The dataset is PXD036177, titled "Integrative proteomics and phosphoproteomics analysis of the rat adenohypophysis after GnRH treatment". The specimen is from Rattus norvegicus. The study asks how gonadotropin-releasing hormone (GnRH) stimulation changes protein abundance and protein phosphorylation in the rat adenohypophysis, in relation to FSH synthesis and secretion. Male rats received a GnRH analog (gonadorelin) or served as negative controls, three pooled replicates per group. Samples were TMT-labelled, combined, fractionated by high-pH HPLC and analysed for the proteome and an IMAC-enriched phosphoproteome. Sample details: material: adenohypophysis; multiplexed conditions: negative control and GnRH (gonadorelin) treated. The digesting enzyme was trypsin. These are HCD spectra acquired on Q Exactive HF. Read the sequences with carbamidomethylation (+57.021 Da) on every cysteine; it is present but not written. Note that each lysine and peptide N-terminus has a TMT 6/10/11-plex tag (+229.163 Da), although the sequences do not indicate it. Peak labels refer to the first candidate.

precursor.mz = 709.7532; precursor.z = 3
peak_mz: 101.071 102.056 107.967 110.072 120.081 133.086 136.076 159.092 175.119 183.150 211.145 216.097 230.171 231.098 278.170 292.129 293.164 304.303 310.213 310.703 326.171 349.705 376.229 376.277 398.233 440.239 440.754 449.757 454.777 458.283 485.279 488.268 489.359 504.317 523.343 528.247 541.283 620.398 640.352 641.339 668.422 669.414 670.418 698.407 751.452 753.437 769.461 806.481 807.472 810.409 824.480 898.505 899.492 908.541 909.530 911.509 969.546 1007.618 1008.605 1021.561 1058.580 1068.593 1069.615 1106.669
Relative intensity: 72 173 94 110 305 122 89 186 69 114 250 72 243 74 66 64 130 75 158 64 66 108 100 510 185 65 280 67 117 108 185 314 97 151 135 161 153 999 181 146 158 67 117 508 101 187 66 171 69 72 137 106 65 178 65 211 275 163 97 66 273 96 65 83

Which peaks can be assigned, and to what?
y1+ +K	376.28
y2+ +F	523.34
y3+ +P	620.40
y3++	310.70
y4+ +W	806.48
y6+ +NT	1021.56
b3+ +GSN	488.27
b5+ +PL	698.41
b7+ +PL	908.54
b8+ +V	1007.62
b9+ +V	1106.67
PLV internal	310.21
imm F	120.08
imm W	159.09
intact tag	230.17

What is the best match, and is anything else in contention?
GSNPLPLVVNTWPFK
Confidence: 99%
Other contenders: none in contention
Another precursor seems to contribute: DLPITEAVFSALVTGHAR, 3+, precursor 709.40. Ions: y1+ 175.12, y4+ 440.24, b2+ 458.28, y5+ 541.28, y6+ 640.35, b4+ 668.42, y7+ 753.44, y8+ 824.48, b6+ 898.51, y9+ 911.51, b7+ 969.55, y10+ 1058.58